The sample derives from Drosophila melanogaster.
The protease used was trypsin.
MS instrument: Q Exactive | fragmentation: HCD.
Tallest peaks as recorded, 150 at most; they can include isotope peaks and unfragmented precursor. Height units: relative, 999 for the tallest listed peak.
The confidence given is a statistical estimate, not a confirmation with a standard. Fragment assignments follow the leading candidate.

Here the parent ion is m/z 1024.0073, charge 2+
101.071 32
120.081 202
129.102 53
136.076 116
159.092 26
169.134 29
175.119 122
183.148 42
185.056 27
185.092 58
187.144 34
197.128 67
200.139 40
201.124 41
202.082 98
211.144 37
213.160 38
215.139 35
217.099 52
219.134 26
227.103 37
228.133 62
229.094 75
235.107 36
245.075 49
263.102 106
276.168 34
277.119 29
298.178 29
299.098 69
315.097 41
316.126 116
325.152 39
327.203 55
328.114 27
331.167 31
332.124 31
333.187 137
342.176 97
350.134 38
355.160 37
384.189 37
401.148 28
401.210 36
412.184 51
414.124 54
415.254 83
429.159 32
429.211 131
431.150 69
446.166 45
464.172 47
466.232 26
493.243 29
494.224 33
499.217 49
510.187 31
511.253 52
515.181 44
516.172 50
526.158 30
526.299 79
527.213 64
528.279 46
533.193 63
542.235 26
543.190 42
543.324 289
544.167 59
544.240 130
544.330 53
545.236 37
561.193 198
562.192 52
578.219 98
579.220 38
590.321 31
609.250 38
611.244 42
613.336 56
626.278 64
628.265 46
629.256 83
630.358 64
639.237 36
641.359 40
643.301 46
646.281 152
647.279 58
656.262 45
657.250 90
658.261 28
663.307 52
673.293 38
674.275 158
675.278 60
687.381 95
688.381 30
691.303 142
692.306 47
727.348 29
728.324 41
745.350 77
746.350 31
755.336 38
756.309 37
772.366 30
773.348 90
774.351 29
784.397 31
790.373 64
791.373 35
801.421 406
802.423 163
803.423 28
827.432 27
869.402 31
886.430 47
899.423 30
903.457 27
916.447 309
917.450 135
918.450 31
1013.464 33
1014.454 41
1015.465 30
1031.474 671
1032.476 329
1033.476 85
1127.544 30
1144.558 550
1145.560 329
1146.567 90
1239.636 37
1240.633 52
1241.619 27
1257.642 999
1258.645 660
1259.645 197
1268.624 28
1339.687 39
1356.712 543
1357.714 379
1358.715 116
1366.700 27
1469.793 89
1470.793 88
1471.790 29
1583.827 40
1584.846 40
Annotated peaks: 120.08 F immonium | 175.12 y1 | 183.15 int PL-CO | 185.09 int SP | 200.14 int NL-CO | 202.08 int SN | 211.14 int PL | 213.16 int LV | 228.13 int NL | 229.09 int NN | 235.11 a2 | 263.10 b2 | 276.17 y2 | 298.18 int SPL | 316.13 int SNN | 327.20 int NLV | 332.12 b3-H2O | 333.19 y3 | 342.18 int NNL | 350.13 b3 | 429.21 int SNNL | 431.15 int DSNN | 446.17 b4-H2O | 464.17 b4 | 526.30 y5-NH3 | 543.32 y5 | 544.33 y5 iso1 | 561.19 b5-NH3 | 562.19 b5-NH3 iso1 | 578.22 b5 | 579.22 b5 iso1 | 613.34 y6-NH3 | 630.36 y6 | 663.31 a6 | 673.29 b6-H2O | 674.28 b6-NH3 | 675.28 b6-NH3 iso1 | 687.38 y7 | 688.38 y7 iso1 | 691.30 b6 | 692.31 b6 iso1 | 772.37 b7-H2O | 773.35 b7-NH3 | 774.35 b7-NH3 iso1 | 784.40 y8-NH3 | 790.37 b7 | 791.37 b7 iso1 | 801.42 y8 | 802.42 y8 iso1 | 803.42 y8 iso2 | 886.43 b8-NH3 | 899.42 y9-NH3 | 903.46 b8 | 916.45 y9 | 917.45 y9 iso1 | 918.45 y9 iso2 | 1013.46 y10-H2O | 1014.45 y10-NH3 | 1015.47 y10-NH3 iso1 | 1031.47 y10 | 1032.48 y10 iso1 | 1033.48 y10 iso2 | 1144.56 y11 | 1145.56 y11 iso1 | 1146.57 y11 iso2 | 1239.64 y12-H2O | 1240.63 y12-H2O iso1 | 1257.64 y12 | 1258.65 y12 iso1 | 1259.65 y12 iso2 | 1339.69 y13-NH3 | 1356.71 y13 | 1357.71 y13 iso1 | 1358.72 y13 iso2 | 1469.79 y14 | 1470.79 y14 iso1 | 1471.79 y14 iso2 | 1583.83 y15
Best match: FDSNNLVLIDDNGSPLGTR
Certainty: very high, 99%
Alternatives: none in contention
Modified residues: none
Theoretical neutral mass: 2046.0018 Da
Error: -0.9 ppm
Cleavages seen: 16 of 18
Measured neutral mass: 2046.000 Da
Residues the ladder does not order: F1-D2, P15-L16